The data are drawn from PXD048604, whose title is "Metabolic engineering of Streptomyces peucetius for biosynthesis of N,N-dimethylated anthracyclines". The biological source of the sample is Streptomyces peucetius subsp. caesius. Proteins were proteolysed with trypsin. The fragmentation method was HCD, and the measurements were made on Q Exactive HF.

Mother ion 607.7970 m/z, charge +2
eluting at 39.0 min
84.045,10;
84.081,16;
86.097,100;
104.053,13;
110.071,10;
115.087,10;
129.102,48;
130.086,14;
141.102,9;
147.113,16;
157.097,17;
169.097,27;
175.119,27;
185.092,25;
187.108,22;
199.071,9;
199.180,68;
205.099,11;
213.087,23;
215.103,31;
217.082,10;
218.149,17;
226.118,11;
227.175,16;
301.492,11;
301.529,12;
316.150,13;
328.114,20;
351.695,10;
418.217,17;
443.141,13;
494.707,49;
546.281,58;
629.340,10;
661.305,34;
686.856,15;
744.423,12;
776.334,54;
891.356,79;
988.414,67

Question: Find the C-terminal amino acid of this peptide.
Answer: Arginine (R).

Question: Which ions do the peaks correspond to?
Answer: Imm-L/I 86.097 | y1 175.119 | int PD-28 185.092 | a2 199.180 | int PD 213.087 | b2 227.175 | int PDD 328.114 | y3 418.217 | int PDDD 443.141 | y9^2 494.707 | y5 546.281 | y6 661.305 | y7 776.334 | y8 891.356 | y9 988.414

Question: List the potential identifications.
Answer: LLPDDDGAGWR [confident]